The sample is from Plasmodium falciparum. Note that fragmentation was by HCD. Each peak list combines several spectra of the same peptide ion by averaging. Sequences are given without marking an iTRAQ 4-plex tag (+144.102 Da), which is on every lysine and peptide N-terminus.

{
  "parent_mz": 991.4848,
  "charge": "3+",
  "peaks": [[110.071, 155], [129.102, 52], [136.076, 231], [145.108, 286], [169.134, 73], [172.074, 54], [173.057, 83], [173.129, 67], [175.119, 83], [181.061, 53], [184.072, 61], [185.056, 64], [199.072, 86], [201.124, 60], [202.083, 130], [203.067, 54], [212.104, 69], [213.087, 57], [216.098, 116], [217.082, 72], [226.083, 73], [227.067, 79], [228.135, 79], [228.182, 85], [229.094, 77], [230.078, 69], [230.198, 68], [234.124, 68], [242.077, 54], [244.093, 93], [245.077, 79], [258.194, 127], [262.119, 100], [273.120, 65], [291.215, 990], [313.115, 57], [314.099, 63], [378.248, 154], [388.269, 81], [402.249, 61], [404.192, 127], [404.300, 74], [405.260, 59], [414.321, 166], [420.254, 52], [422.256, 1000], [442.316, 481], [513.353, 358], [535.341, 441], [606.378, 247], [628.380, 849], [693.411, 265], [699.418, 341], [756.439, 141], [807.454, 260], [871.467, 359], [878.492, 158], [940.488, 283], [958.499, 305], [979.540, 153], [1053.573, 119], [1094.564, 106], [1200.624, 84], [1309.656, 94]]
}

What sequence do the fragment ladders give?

The precursor has m/z 991.4848 and charge 3+, which gives a neutral mass of 2971.433 Da.

y series, C-terminal end first, starting from the mass of water plus a proton (19.018):
y1 291.215: +272.197 = K(+144.10)
y2 422.256: +131.041 = M
y3 535.341: +113.085 = L/I
y4 606.378: +71.037 = A
y5 693.411: +87.033 = S
y6 807.454: +114.043 = N
y7 878.492: +71.038 = A
y8 979.540: +101.048 = T
y9 1094.564: +115.024 = D
y11 1309.656: +215.092 = a gap that could be N + T, or Q + S
MH+ - last y ion: 1662.78 = a stretch of undetermined residues

b ladder, read from the N-terminal end, beginning with a proton (1.007):
b1 258.194: +257.187 = L/I with the terminal +144.10
b3 442.316: +184.122 = a gap that could be A + L/I
b4 513.353: +71.037 = A
b5 628.380: +115.027 = D
b6 699.418: +71.038 = A
b7 756.439: +57.021 = G
b8 871.467: +115.028 = D
b9 958.499: +87.032 = S
b11 1200.624: +242.125 = a gap that could be E + L/I

The complement of y 1309.656 lies 463.17 from b 1200.624: a stretch of undetermined residues

From these steps alone: L<184.122>ADAGDS<242.125><463.17><215.092>DTANSALMK. Leu and Ile weigh the same, so both are written L.

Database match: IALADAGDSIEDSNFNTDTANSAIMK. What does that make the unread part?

184.122 = AL (calculated 184.121)
242.125 = IE (calculated 242.127)
463.17 = DSNF (calculated 463.170)
215.092 = NT (calculated 215.091)
Peptide mass: 2971.432 Da (calculated).

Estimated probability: 99%
Peak identities: 145.108 -> intact tag | 173.057 -> int(GD) | 173.129 -> int(SI-CO) | 184.072 -> int(SN-H2O) | 185.056 -> int(DS-H2O) | 199.072 -> int(TD-H2O) | 201.124 -> int(SI) | 202.083 -> int(SN) | 203.067 -> int(DS) | 216.098 -> int(NT) | 217.082 -> int(TD) | 227.067 -> int(ED-H2O) | 230.198 -> a1 | 234.124 -> int(NF-CO) | 244.093 -> int(DAG) | 245.077 -> int(ED) | 258.194 -> b1 | 262.119 -> int(NF) | 273.120 -> int(ANS) | 291.215 -> y1 | 414.321 -> a3 | 422.256 -> y2 | 442.316 -> b3 | 513.353 -> b4 | 535.341 -> y3 | 606.378 -> y4 | 628.380 -> b5 | 693.411 -> y5 | 699.418 -> b6 | 756.439 -> b7 | 807.454 -> y6 | 871.467 -> b8 | 878.492 -> y7 | 940.488 -> b9-H2O | 958.499 -> b9 | 979.540 -> y8 | 1053.573 -> b10-H2O | 1094.564 -> y9 | 1200.624 -> b11 | 1309.656 -> y11